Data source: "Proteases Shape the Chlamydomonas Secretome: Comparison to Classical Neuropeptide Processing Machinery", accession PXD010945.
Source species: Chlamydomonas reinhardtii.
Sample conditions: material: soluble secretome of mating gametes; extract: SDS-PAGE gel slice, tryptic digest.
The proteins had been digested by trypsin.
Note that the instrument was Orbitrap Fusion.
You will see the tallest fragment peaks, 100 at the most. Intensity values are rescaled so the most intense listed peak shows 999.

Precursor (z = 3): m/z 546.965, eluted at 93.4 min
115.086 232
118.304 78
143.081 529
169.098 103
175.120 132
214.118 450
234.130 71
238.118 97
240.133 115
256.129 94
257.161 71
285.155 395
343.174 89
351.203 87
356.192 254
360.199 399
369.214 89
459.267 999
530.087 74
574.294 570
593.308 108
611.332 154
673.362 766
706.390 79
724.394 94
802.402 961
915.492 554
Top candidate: AAAAAPGTLLEVDVGQR
How sure: confident
Modifications: none | Share of listed intensity explained: 94% | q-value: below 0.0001 | Species: Chlamydomonas reinhardtii | Measured neutral mass: 1637.873 Da | Residues whose order the peaks leave open: P6-L9, G15-Q16
Labelled peaks:
a2 115.09
b2 143.08
int(AP) 169.10
y1 175.12
b3 214.12
int(PGT-H2O) 238.12
int(AAP) 240.13
int(PGT) 256.13
a4 257.16
b4 285.16
y3-NH3 343.17
b5 356.19
y3 360.20
int(PGTL) 369.21
y4 459.27
y5 574.29
b8-H2O 593.31
y6 673.36
b9-H2O 706.39
b9 724.39
y7 802.40
y8 915.49